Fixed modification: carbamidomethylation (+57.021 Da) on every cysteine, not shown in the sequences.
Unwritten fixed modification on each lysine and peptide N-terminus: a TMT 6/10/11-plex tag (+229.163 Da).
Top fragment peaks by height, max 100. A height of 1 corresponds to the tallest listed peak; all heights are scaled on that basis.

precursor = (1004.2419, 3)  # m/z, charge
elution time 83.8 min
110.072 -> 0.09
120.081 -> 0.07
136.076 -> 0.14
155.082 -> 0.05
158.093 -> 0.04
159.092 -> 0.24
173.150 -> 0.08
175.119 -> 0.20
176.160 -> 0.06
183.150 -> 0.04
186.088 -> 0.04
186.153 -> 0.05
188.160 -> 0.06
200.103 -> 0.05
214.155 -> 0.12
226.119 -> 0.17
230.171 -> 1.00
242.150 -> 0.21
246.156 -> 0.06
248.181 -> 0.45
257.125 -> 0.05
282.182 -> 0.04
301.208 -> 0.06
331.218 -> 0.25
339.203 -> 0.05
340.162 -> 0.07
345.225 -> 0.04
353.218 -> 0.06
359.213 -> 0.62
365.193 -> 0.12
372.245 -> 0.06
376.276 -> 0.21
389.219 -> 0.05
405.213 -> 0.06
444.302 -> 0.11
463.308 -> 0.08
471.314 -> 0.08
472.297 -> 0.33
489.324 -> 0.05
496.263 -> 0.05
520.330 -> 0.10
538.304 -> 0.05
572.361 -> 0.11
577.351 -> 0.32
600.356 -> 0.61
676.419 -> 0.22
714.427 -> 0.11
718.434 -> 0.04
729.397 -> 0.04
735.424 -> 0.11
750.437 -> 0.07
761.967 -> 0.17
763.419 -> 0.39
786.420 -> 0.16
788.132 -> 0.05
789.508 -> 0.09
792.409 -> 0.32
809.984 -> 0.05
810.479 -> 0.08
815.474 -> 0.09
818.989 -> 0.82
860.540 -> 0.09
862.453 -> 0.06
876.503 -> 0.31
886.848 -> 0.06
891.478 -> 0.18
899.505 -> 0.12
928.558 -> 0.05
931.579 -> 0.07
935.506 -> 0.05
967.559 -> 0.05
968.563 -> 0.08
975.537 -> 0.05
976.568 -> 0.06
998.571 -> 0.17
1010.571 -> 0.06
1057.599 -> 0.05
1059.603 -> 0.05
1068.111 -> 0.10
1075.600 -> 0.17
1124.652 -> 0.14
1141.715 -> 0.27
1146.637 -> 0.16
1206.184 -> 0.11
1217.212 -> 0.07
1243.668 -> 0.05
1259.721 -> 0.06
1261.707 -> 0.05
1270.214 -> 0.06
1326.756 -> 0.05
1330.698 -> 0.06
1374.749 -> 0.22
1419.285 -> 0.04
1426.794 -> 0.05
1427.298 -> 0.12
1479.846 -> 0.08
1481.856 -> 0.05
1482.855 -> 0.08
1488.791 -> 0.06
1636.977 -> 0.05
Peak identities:
376.276 → y1 +K
463.308 → y2 +S
520.330 → y3 +G
577.351 → y4 +G
676.419 → y5 +V
789.508 → y6 +I
860.540 → y7 +A
931.579 → y8 +A
1141.715 → y10 +PL
761.967 → y13(2+) +PQR
1636.977 → y14 +N
818.989 → y14(2+)
968.563 → y17(2+) +AID
1068.111 → y19(2+) +QA
1124.652 → y20(2+) +L
1206.184 → y21(2+) +Y
1270.214 → y22(2+) +Q
1326.756 → y23(2+) +L
359.213 → b1 +E
472.297 → b2 +L
600.356 → b3 +Q
763.419 → b4 +Y
876.503 → b5 +L
1075.600 → b7 +QA
1146.637 → b8 +A
1259.721 → b9 +I
1374.749 → b10 +D
1488.791 → b11 +N
935.506 → b14(2+) +PQR
809.984 → y14-H2O(2+)
810.479 → y14-NH3(2+)
1059.603 → y19-NH3(2+)
1261.707 → y22-NH3(2+)
1057.599 → b7-H2O
331.218 → a1
444.302 → a2
572.361 → a3
735.424 → a4
998.571 → p-NH3(3+)
200.103 → int QA
214.155 → int LQ-CO
226.119 → int PQ
242.150 → int LQ
282.182 → int PLA
340.162 → int NPQ
353.218 → int PLAA
405.213 → int LQY
496.263 → int NPQR
136.076 → Y immonium
230.171 → cleaved tag
Top hit: ELQYLQAAIDNPQRPLAAIVGGSK [0.99]
Mods: only the fixed ones; Error: +0.7 ppm; Share of listed intensity explained: 68%; Order taken from the database: Q6-A7, P12-R14, P15-L16

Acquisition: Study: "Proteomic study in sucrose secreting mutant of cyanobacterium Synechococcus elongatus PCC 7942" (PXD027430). Source organism: Synechococcus elongatus PCC 7942 = FACHB-805. Sample details: strain: PCC 7942. Protein cleavage by trypsin. MS instrument: Q Exactive HF.